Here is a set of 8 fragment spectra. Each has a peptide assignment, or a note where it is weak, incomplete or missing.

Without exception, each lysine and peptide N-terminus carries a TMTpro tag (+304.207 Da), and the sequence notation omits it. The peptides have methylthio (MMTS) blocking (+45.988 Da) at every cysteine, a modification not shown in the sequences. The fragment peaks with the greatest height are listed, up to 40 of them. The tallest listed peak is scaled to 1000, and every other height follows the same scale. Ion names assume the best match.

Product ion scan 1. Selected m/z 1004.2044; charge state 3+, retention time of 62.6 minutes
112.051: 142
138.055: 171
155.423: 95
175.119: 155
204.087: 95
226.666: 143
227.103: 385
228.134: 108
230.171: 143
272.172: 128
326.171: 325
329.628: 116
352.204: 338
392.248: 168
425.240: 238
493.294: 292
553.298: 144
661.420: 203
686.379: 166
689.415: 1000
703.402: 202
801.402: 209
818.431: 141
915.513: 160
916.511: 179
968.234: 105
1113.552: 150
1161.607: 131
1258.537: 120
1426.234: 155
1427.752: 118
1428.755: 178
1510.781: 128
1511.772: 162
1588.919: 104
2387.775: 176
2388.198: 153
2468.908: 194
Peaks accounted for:
* 175.119 = y1 +R
* 272.172 = y2 +P
* 703.402 = y5 +FRQ
* 352.204 = y5(2+)
* 818.431 = y6 +D
* 1161.607 = y20(2+)
* 392.248 = b1 +S
* 493.294 = b2 +T
* 689.415 = b4 +PV
* 915.513 = b6 +PE
* 686.379 = y5-NH3
* 801.402 = y6-NH3
* 1510.781 = y13-NH3
* 661.420 = a4
* 227.103 = internal PE
* 228.134 = internal VQ
* 326.171 = internal VPE
* 425.240 = internal VPEV
* 553.298 = internal PEVVQ
* 916.511 = b6+i
* 1511.772 = y13-NH3+i
Peptide matches:
* STPVPEVVQELPLTSPVDDFRQPR (confidence 0.90)
Explained intensity: 68%
Observed mass: 3009.591 Da
Order not fixed by the main ion series: P3-V4, P5-E6, V7-D18, F20-Q22

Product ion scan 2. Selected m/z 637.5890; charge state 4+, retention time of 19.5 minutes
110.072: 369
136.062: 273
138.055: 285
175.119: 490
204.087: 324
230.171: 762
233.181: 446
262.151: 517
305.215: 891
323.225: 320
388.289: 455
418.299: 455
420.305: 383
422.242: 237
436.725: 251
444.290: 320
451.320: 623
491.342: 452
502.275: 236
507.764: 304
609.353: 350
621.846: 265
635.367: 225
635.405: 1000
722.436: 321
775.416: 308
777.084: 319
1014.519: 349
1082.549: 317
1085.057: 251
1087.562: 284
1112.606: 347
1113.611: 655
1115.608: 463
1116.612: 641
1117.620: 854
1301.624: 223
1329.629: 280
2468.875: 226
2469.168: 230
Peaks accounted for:
* 451.320 = y1 +K
* 635.405 = y3 +PS
* 722.436 = y4 +S
* 1014.519 = b6-CH4SO
* 1329.629 = b9-CH4SO
* 305.215 = intact tag
Peptide matches:
* RPM(+15.99)EEDGEEKSPSK (confidence 0.60)
Observed mass: 2546.327 Da

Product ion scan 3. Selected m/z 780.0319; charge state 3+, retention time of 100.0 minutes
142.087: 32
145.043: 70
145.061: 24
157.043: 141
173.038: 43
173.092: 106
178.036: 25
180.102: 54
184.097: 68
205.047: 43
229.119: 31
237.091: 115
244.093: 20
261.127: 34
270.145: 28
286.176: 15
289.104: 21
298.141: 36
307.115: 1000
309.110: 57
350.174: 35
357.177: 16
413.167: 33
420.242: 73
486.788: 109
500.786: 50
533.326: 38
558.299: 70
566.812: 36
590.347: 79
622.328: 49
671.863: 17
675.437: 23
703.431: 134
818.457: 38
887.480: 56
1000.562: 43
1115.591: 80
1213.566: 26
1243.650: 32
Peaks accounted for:
* 887.480 = y9
* 1000.562 = y10 +I
* 500.786 = y10(2+)
* 1115.591 = y11 +D
* 558.299 = y11(2+)
Peptide matches:
* DSSDEHCVDISSVGTPLAR (confidence 0.60)
Observed mass: 2337.074 Da

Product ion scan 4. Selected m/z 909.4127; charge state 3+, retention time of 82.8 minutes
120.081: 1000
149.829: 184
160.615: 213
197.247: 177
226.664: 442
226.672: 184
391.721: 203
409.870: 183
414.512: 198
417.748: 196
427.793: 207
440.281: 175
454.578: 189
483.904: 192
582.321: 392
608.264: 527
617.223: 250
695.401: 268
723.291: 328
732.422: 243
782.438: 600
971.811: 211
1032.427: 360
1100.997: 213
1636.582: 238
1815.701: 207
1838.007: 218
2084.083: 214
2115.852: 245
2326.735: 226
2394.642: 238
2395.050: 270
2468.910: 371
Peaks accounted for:
* 608.264 = y5
* 723.291 = y6 +D
* 1032.427 = y9 +PPD
* 582.321 = b2 +YN
* 695.401 = b3 +L
* 782.438 = b4 +S
* 440.281 = a1
* 120.081 = imm F
Peptide matches:
* YNLSPSIFFCATPPDDGNLCR (confidence 0.90)
Explained intensity: 39%
Observed mass: 2725.216 Da
Order not fixed by the main ion series: Y1-N2, P5-T12, P13-D15, G17-R21

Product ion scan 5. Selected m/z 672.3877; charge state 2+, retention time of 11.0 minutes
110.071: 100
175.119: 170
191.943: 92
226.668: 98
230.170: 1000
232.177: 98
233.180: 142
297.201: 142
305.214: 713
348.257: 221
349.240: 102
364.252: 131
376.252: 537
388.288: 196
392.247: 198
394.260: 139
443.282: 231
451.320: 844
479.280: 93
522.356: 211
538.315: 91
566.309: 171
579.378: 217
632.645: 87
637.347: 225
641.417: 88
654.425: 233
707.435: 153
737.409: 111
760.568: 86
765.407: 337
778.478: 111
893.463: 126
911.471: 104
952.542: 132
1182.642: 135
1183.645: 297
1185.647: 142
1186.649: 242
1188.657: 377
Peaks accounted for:
* 451.320 = y1 +K
* 579.378 = y2 +Q
* 707.435 = y3 +Q
* 778.478 = y4 +A
* 952.542 = y6 +SS
* 392.247 = b1 +S
* 479.280 = b2 +S
* 566.309 = b3 +S
* 637.347 = b4 +A
* 765.407 = b5 +Q
* 893.463 = b6 +Q
* 364.252 = a1
* 538.315 = a3
* 737.409 = a5
* 305.214 = intact tag
Peptide matches:
* SSSAQQK (confidence 0.99)
Explained intensity: 41%
Observed mass: 1342.761 Da
Order not fixed by the main ion series: none

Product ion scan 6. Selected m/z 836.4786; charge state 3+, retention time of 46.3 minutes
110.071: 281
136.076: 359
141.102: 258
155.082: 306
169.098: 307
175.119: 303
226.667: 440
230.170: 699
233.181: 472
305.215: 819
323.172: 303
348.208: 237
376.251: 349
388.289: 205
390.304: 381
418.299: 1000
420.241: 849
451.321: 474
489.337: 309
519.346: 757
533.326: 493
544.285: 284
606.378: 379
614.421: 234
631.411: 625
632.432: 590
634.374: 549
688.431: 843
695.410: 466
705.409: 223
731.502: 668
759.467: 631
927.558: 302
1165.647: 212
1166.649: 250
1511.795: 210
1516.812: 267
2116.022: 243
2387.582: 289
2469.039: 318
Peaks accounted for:
* 451.321 = y1 +K
* 695.410 = y3 +PM(+15.99)
* 348.208 = y3(2+)
* 376.251 = b1 +A
* 489.337 = b2 +L
* 688.431 = b4 +AQ
* 759.467 = b5 +A
* 927.558 = b7 +PA
* 631.411 = y3-CH4SO
* 323.172 = internal PAPG
* 305.215 = intact tag
Peptide matches:
* ALAQAPAPAPGPAQGPLPM(+15.99)K (confidence 0.90)
Explained intensity: 31%
Observed mass: 2506.414 Da
Order not fixed by the main ion series: A3-Q4, P6-A7, P8-L17, P18-M19

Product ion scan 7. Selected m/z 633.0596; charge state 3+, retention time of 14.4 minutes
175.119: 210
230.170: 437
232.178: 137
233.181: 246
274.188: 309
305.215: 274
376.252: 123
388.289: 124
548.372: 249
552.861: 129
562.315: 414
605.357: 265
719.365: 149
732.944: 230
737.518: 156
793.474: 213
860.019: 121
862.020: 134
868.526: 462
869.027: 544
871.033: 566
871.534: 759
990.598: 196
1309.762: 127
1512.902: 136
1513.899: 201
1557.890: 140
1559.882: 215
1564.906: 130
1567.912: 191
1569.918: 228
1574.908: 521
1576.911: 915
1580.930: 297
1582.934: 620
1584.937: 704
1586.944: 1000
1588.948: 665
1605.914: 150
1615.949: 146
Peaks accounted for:
* 793.474 = y5
* 737.518 = b1 +K
* 552.861 = b5(2+)
* 305.215 = intact tag
Peptide matches:
* KGPGRPTGSK (confidence 0.60)
Observed mass: 1896.157 Da

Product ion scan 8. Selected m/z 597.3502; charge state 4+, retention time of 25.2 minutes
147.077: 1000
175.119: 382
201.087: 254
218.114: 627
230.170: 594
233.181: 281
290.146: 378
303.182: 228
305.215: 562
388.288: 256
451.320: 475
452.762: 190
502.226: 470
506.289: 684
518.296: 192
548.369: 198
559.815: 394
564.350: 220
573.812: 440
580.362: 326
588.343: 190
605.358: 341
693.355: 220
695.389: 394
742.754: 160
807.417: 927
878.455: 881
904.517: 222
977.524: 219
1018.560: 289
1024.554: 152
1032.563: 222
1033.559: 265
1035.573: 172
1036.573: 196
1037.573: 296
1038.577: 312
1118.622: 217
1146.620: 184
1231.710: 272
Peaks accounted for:
* 451.320 = y1 +K
* 580.362 = y2 +E
* 695.389 = y3 +D
* 564.350 = y4(2+) +K
* 904.517 = b6
* 452.762 = b6(2+)
* 1018.560 = b7 +N
* 1146.620 = b8 +Q
* 573.812 = b8(2+)
* 588.343 = b3-NH3
* 1118.622 = a8
* 305.215 = intact tag
Peptide matches:
* RGSIGENQIKDEK (confidence 0.99)
Explained intensity: 26%
Observed mass: 2385.372 Da
Order not fixed by the main ion series: R1-E6

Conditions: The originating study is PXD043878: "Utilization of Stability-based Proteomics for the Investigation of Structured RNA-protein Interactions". Sample origin: Homo sapiens. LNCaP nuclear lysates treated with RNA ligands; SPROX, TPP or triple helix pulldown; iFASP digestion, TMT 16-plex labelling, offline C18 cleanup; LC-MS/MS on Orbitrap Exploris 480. Sample details: strain: LNCaP; material: nuclear lysate. Protease for the digest: trypsin. Instrument and fragmentation method: Orbitrap Exploris 480, HCD.